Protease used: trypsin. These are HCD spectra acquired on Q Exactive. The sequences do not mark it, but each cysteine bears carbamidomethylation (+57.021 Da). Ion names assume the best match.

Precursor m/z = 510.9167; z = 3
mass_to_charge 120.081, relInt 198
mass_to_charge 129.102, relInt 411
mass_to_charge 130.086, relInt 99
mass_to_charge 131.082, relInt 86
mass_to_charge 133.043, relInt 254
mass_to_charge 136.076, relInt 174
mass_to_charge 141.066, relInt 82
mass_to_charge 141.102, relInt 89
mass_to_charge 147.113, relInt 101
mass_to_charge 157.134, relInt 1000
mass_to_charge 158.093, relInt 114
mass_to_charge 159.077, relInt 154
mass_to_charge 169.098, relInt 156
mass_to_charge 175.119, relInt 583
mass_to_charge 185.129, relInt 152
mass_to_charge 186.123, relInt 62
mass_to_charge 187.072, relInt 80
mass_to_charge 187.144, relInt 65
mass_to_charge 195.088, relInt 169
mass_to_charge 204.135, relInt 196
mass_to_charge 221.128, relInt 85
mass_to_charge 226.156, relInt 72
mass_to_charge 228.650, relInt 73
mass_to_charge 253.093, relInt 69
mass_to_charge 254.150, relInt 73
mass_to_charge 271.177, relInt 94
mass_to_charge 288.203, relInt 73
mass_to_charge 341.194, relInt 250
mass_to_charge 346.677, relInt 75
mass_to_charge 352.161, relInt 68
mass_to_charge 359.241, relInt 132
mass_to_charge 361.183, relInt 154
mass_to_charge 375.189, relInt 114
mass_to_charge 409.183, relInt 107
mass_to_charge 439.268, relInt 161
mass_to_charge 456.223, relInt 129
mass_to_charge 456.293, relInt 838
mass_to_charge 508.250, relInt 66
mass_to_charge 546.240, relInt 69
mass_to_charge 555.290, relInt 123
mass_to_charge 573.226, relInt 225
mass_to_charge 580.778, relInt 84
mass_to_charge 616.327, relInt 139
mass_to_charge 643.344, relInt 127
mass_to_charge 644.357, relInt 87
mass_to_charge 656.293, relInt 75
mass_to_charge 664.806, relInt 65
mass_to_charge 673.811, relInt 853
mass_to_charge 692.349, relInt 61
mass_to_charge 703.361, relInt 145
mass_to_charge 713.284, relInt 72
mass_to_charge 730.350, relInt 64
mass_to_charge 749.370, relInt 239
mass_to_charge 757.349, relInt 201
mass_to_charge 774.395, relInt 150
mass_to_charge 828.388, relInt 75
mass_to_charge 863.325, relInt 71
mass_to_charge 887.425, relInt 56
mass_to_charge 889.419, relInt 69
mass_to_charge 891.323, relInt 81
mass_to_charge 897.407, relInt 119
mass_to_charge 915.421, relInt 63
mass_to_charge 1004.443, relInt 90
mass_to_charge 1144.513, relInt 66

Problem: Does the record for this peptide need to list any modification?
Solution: Nope.

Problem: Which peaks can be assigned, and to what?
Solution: 175.119 y_1, 288.203 y_2, 359.241 y_3, 456.293 y_4, 228.650 y_4^2, 616.327 y_5, 703.361 y_6, 774.395 y_7, 889.419 y_8, 1004.443 y_9, 580.778 y_10^2, 673.811 y_12^2, 730.350 y_13^2, 185.129 b_2, 757.349 b_7, 828.388 b_8, 915.421 b_9, 158.093 y_1-17, 271.177 y_2-17, 439.268 y_4-17, 664.806 y_12-18^2, 897.407 b_9-18, 157.134 a_2, 887.425 a_9, 131.082 internal-AS-28, 141.066 internal-AS-18, 141.102 internal-PA-28, 159.077 internal-AS, 169.098 internal-PA, 187.072 internal-GE, 133.043 immonium C(cam)

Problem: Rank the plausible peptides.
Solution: AIGERDDASCPALR
Confidence in the match: 99%

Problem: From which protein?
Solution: Uncharacterized protein (TDE_1642, Q73M67), residues 167 to 180.

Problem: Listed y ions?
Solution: y1, y2, y3, y4, y5, y6, y7, y8, y9, y10, y12 and y13.